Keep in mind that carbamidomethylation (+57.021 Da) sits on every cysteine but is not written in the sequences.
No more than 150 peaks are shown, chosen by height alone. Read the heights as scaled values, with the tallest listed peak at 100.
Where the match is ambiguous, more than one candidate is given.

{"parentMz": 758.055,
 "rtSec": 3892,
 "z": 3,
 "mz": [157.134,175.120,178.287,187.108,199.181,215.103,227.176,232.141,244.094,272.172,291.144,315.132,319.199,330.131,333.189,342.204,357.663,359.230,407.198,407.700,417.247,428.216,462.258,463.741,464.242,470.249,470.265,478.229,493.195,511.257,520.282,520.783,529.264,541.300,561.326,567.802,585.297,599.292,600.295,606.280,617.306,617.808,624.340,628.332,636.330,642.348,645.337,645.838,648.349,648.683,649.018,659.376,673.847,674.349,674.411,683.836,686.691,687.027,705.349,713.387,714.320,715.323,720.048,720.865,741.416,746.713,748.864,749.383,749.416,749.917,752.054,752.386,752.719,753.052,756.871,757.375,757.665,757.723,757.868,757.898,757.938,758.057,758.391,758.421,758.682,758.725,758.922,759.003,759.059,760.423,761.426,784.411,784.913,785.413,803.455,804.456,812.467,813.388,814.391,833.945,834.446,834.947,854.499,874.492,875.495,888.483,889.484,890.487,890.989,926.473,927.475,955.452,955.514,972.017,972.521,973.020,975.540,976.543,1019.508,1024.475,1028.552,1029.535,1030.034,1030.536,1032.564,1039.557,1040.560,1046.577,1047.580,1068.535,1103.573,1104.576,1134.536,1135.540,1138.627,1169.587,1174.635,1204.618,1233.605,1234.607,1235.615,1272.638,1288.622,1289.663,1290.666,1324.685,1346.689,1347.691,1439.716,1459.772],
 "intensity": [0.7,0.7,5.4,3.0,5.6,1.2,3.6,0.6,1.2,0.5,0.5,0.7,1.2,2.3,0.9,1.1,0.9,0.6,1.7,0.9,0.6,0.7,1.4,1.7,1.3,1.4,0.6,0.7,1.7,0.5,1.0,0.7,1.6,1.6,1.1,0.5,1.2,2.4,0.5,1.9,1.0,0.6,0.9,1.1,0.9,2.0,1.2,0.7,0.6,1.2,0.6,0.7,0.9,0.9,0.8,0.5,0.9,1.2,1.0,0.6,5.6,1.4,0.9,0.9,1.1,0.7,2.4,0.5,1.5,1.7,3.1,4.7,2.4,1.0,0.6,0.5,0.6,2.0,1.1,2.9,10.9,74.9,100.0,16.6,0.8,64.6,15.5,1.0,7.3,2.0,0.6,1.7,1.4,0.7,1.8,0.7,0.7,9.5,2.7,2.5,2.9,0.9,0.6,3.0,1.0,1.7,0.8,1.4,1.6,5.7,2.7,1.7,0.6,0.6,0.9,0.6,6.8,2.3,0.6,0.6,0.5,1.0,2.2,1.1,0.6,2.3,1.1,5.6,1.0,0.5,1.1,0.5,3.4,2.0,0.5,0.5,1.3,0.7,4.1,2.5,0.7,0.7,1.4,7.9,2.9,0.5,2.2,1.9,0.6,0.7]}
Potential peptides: {"DVDYIVKDGEVIIVDEHTGR": "99%"}
Monoisotopic mass: 2271.1383 Da; Matched intensity: 72%; Protein: Protein translocase subunit SecA (secA, Q8X996); Residues: 323-342; Taxon: Escherichia coli; Observed mass: 2271.143 Da; Order not shown by the fragments: D1-V2, G9-E10
Ions assigned: precursor 3+ iso1 758.391, precursor 3+ 758.057, precursor 3+ iso2 758.725, y7 813.388, precursor 3+ iso3 759.059, y8 926.473, internal-II-CO 199.181, y6 714.320, precursor-H2O 3+ iso1 752.386, b11 1233.605, internal-II 227.176, b10 1134.536, precursor-H2O 3+ 752.054, a2 187.108, y15 2+ iso1 834.446, y7 iso1 814.391, y8 iso1 927.475, y15 2+ 833.945, b11 iso1 1234.607, precursor-H2O 3+ iso2 752.719, y5 599.292, y9 1039.557, b3 330.131, y18 2+ iso1 1030.034, b12 1346.689, b10 iso1 1135.540, b5 606.280, b12 iso1 1347.691, y7 2+ 407.198, y8 2+ 463.741, y14 2+ 784.411, b4 493.195, y16 2+ iso1 890.989, y16 2+ 890.487, y14 2+ iso1 784.913, y6 iso1 715.323, y4 470.249, y8 2+ iso1 464.242, y18 3+ iso1 687.027, y17 3+ iso1 648.683, b2 215.103, y18 2+ iso2 1030.536, y9 iso1 1040.560, internal-EVI 342.204, b6 705.349, b11 2+ 617.306, y18 2+ 1029.535, y9 2+ 520.282, precursor-H2O 3+ iso3 753.052, y15 2+ iso2 834.947, y18 3+ 686.691, y6 2+ 357.663, y17 2+ iso1 972.521, y3 333.189, y7 2+ iso1 407.700, b12 2+ 673.847, b12 2+ iso1 674.349, b13 1459.772, y9 2+ iso1 520.783, y14 2+ iso2 785.413, y1 175.120, b11 iso2 1235.615, y17 2+ 972.017, b11 2+ iso1 617.808, y17 3+ 648.349, y17 3+ iso2 649.018, y13 1439.716, y2 232.141, y17 2+ iso2 973.020, y5 iso1 600.295, y12 1324.685, y10 1138.627, y5-H2O 2+ 291.144

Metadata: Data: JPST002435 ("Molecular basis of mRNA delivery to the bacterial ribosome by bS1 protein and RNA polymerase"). Organism: Escherichia coli. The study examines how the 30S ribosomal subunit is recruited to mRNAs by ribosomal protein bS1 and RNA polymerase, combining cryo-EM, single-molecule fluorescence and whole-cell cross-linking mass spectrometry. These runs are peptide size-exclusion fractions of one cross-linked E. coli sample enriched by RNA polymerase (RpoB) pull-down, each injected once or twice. Digestion enzyme: trypsin. Instrument and fragmentation method: Orbitrap Fusion Lumos, HCD.